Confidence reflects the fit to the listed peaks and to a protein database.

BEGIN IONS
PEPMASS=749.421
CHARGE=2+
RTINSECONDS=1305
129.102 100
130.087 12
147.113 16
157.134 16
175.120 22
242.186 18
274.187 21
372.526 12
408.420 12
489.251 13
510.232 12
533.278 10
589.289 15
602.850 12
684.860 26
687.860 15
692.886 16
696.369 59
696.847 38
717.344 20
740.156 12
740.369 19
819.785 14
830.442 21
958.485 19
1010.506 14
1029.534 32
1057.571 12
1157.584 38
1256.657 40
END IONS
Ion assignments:
y1: 175.120
y2: 274.187
y5: 589.289
y6: 717.344
y7: 830.442
y8: 958.485
y9: 1029.534
y10: 1157.584
y11: 1256.657
y12^2+: 692.886
b2: 242.186
What it could be:
1. LKVQAQIQGEEVR	confident
Formula: C64H112N20O21; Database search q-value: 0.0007; Measured neutral mass: 1496.827 Da; Order not fixed by the main ion series: G9-E11

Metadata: Digestion of the proteins employed trypsin. Which instrument and fragmentation? LTQ Orbitrap Elite and HCD.